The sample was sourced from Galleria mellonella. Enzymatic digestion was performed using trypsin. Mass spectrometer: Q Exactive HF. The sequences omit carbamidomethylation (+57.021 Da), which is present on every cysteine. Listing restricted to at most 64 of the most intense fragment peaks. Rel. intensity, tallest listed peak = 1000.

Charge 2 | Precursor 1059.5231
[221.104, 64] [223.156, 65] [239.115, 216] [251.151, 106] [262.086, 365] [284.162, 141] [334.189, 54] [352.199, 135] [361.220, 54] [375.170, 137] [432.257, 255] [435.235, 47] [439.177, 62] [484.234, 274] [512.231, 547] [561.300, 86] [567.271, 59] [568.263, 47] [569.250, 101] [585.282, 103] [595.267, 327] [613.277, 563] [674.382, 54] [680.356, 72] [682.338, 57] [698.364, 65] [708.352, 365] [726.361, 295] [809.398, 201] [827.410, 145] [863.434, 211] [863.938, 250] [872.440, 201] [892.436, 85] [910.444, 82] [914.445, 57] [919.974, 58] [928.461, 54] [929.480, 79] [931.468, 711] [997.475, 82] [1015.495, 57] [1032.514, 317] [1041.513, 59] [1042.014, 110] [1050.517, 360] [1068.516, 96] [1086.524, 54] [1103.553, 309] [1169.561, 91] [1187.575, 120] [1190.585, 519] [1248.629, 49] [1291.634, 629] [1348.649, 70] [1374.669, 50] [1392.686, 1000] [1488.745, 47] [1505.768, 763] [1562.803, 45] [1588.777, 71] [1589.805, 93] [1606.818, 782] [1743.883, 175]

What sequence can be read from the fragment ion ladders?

For precursor m/z 1059.5231 and charge 2+: neutral mass 2117.032 Da.

y ladder, starting at 19.018 for water plus a proton, read from the C-terminus:
y ion 361.220: +342.202 = residues left unassigned
y ion 432.257: +71.037 = A
y ion 561.300: +129.043 = E
y ion 674.382: +113.082 = L/I
y ion 931.468: +257.086 = perhaps C(+57.02) + P, or E + Q (order unknown)
y ion 1032.514: +101.046 = T
y ion 1103.553: +71.039 = A
y ion 1190.585: +87.032 = S
y ion 1291.634: +101.049 = T
y ion 1392.686: +101.052 = T
y ion 1505.768: +113.082 = L/I
y ion 1606.818: +101.050 = T
y ion 1743.883: +137.065 = H
What is left from the last y ion to MH+: 374.16 = residues left unassigned

The b series is read from the N-terminus and starts from a proton (1.007):
b2 262.086: +261.079 = perhaps C(+57.02) + T, or M(+15.99) + N (order unknown)
b3 375.170: +113.084 = L/I
b4 512.231: +137.061 = H
b5 613.277: +101.046 = T
b6 726.361: +113.084 = L/I
b7 827.410: +101.049 = T
b8 928.461: +101.051 = T
b9 1015.495: +87.034 = S
b10 1086.524: +71.029 = A
b11 1187.575: +101.051 = T

What the steps support is <gap 261.079>LHTLTTSAT<gap 257.086>LEA<gap 342.202>; they leave the rest open. L = Leu or Ile.

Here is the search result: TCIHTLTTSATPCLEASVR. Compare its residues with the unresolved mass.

- TC(cam): calculated 261.078, observed 261.079
- PC(cam): calculated 257.083, observed 257.086
- SVR: calculated 342.202, observed 342.202
The whole peptide comes to 2117.025 Da, against 2117.032 measured.

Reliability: confident
Labelled peaks:
* 1392.686 = y13+
* 1606.818 = y15+
* 1505.768 = y14+
* 931.468 = y8+
* 1291.634 = y12+
* 613.277 = b5+
* 512.231 = b4+
* 1190.585 = y11+
* 262.086 = b2+
* 708.352 = b6-H2O+
* 1050.517 = parent-H2O++
* 595.267 = b5-H2O+
* 1032.514 = y9+
* 1103.553 = y10+
* 726.361 = b6+
* 484.234 = a4+
* 432.257 = y4+
* 863.938 = y16-H2O++ iso1
* 239.115 = int. HT
* 863.434 = y16-H2O++
* 809.398 = b7-H2O+
* 872.440 = y16++
* 1743.883 = y16+
* 827.410 = b7+
* 375.170 = b3+
* 352.199 = int. IHT
* 1187.575 = b11+
* 251.151 = int. IH
* 585.282 = b11-H2O++
* 1068.516 = b10-H2O+
* 1169.561 = b11-H2O+
* 561.300 = y5+
* 997.475 = b9-H2O+
* 910.444 = b8-H2O+
* 223.156 = int. IH-CO
* 698.364 = a6+
* 221.104 = int. HT-H2O
* 919.974 = y17-H2O++
* 914.445 = y8-NH3+
* 1015.495 = b9+
* 674.382 = y6+
* 928.461 = b8+
* 1086.524 = b10+
* 334.189 = int. IHT-H2O
* 361.220 = y3+
* 1374.669 = y13-H2O+
* 1488.745 = y14-NH3+